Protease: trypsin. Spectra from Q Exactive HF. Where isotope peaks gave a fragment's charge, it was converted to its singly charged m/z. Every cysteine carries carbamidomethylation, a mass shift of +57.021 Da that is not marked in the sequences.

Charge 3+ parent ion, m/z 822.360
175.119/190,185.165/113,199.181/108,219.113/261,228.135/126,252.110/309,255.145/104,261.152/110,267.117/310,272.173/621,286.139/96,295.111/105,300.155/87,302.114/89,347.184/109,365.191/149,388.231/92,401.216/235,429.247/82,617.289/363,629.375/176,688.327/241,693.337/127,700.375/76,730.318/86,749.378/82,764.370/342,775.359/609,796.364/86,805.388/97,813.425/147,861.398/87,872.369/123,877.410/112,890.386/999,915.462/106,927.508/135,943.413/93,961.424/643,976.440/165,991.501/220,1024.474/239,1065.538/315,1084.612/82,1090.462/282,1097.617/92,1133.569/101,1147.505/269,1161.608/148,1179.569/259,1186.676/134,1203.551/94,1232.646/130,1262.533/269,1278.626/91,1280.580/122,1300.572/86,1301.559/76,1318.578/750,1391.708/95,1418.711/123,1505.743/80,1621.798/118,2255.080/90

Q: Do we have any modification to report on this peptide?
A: No reportable modification.

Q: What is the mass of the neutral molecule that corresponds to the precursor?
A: From (m/z − 1.00728) × 3 we get 2464.058 Da.

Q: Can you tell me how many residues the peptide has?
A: 21 residues long.

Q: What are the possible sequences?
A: YMTLTHNDNIDWADSATDEPR (near certain, 99%)

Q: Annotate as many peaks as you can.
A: y8 890.39, b11 1318.58, y9 961.42, y2 272.17, y7 775.36, y5 617.29, a2 267.12, int HN 252.11, b9 1090.46, y11 1262.53, y10 1147.51, y6 688.33, y3 401.22, y1 175.12, int NI 228.14, y8-H2O 872.37, b2 295.11, y2-NH3 255.15, b10 1203.55, y9-H2O 943.41, int DW 302.11, b7 861.40, b11-H2O 1300.57, b11-NH3 1301.56

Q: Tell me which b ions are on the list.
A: b2, b7, b9, b10 and b11.

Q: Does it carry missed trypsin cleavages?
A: Count: 0.